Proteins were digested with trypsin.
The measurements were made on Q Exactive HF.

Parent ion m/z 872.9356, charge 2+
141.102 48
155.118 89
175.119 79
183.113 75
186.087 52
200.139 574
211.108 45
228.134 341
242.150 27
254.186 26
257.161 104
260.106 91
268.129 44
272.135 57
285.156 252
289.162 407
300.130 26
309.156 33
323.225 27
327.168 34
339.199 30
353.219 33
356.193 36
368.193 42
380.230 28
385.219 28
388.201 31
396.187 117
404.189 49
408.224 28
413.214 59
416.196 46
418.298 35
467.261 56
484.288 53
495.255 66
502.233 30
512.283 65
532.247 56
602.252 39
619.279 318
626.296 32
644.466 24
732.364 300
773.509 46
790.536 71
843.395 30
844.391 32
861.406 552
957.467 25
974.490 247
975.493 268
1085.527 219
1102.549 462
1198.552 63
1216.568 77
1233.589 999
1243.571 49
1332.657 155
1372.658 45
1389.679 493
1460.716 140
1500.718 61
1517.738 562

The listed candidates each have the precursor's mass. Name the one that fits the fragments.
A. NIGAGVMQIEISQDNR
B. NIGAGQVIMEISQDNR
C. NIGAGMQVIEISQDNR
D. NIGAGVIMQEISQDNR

NIGAGVMQIEISQDNR, option A.

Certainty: very high
Explained peaks:
175.12: y1
186.09: internal GAG
200.14: a2
211.11: b2-17
228.13: b2
242.15: internal QI
257.16: a3
260.11: internal MQ
268.13: b3-17
272.14: y2-17
285.16: b3
289.16: y2
356.19: b4
385.22: a5
396.19: b5-17
404.19: y3
413.21: b5
416.20: internal GVMQ
484.29: a6
495.26: b6-17
502.23: internal MQIE
512.28: b6
532.25: y4
602.25: y5-17
619.28: y5
626.30: b7-17
732.36: y6
843.40: y7-18
844.39: y7-18+i
861.41: y7
957.47: y8-17
974.49: y8
975.49: y8+i
1085.53: y9-17
1102.55: y9
1216.57: y10-17
1233.59: y10
1332.66: y11
1372.66: y12-17
1389.68: y12
1460.72: y13
1500.72: y14-17
1517.74: y14